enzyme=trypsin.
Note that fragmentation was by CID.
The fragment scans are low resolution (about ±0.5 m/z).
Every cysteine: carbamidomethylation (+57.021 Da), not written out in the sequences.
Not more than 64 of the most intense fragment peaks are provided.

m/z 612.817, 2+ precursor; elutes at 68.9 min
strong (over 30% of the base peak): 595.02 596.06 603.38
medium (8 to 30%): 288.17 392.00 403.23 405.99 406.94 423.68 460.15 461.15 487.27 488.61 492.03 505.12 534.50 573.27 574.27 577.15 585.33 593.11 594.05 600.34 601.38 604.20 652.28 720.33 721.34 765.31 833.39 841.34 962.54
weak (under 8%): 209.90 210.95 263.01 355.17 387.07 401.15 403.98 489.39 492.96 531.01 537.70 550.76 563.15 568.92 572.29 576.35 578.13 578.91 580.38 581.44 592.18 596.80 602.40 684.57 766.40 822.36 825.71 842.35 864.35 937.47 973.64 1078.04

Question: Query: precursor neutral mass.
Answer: A neutral mass of 1223.619 Da follows from (m/z − 1.00728) × 2.

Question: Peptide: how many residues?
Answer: Residue count: 10.

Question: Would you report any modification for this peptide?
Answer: Modifications to report: none.

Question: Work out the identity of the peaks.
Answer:
ion	m/z
b2+	263.01
y2+	288.17
b3+	392.00
y3+	403.23
y4+	460.15
y4+ M+1	461.15
b4-H2O+	487.27
b4+	505.12
y5+	573.27
y5+ M+1	574.27
p-H2O++	603.38
b5+	652.28
y6+	720.33
y6+ M+1	721.34
b6+	765.31
b6+ M+1	766.40
b7+	822.36
y7+	833.39
b8+	937.47
y8+	962.54

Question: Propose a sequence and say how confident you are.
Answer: FDELFIGDIR - almost certain